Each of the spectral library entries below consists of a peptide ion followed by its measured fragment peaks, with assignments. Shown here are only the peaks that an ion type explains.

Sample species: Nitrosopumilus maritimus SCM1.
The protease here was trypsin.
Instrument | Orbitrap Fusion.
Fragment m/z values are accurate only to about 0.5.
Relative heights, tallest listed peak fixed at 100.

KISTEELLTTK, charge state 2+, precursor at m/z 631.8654
129.16	35	y1-H2O
147.09	24	y1
248.03	34	y2
311.29	14	b3-H2O
329.26	29	b3
412.22	100	b4-H2O
430.25	56	b4
462.30	29	y4
575.37	28	y5
671.30	27	b6-NH3
1021.56	12	y9
Reliability: 0.99

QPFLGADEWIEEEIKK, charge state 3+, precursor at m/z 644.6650
147.14	14	y1
159.05	81	W immonium
209.12	35	b2-NH3
275.22	32	y2
388.29	39	y3
486.40	16	b4
517.38	25	y4
614.31	15	b6
711.39	34	b7-H2O
723.88	75	y12^2
757.45	22	y6-H2O
775.49	100	y6
776.49	39	y6 isotope
780.43	23	y13^2
840.41	68	b8-H2O
841.42	38	b8-H2O isotope
888.53	83	y7
889.55	50	y7 isotope
1026.52	54	b9-H2O
1027.53	37	b9-H2O isotope
1074.61	37	y8
1075.68	23	y8 isotope
1318.67	16	y10
Reliability: 0.99

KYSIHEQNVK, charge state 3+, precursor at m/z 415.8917
129.12	100	y1-H2O
136.14	79	Y immonium
147.09	50	y1
229.14	9	y2-NH3
246.20	8	y2
275.20	8	b2-NH3
360.23	12	y3
362.20	6	b3-NH3
377.74	44	y6^2
434.31	11	y7^2
470.33	8	y4-H2O
471.31	15	y4-NH3
477.78	17	y8^2
488.31	13	y4
492.27	22	b4
500.79	6	b8^2
559.30	28	y9^2
599.34	12	y5-H2O
617.39	33	y5
618.33	13	y5 isotope
754.41	27	y6
755.44	17	y6 isotope
758.41	7	b6
867.56	5	y7
954.55	6	y8
Reliability: 0.99